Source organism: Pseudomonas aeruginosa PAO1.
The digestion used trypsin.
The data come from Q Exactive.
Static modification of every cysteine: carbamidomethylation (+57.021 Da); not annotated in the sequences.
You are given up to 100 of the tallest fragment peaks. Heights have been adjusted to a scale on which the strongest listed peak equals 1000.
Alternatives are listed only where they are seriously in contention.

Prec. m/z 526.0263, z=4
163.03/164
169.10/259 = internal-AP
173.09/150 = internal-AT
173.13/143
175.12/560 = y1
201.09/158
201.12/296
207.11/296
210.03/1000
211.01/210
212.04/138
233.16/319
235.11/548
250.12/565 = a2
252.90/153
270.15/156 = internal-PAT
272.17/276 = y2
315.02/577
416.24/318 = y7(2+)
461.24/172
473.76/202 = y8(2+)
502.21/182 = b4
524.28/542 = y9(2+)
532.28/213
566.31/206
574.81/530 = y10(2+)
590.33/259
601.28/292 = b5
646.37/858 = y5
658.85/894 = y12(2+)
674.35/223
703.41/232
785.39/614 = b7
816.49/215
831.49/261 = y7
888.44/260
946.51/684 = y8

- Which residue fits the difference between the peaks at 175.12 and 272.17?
  The observed gap, 97.05, agrees with the residue mass of proline (P), 97.05.

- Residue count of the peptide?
  Its length is 19 residues.

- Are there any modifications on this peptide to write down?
  Yes. To be listed: deamidation on N12.

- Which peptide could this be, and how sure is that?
  NYSHVLAPATTN[Deamidated]GKNFLPR (99%)

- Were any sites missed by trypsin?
  1 skipped, after K14.

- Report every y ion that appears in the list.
  y1, y2, y5, y7, y8, y9, y10 and y12.

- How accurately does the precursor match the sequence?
  From the calculated m/z, 526.0261, an error of +0.4 ppm follows.

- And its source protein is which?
  Electron transfer flavoprotein subunit alpha (etfA, Q9HZP7), residues 83 to 101.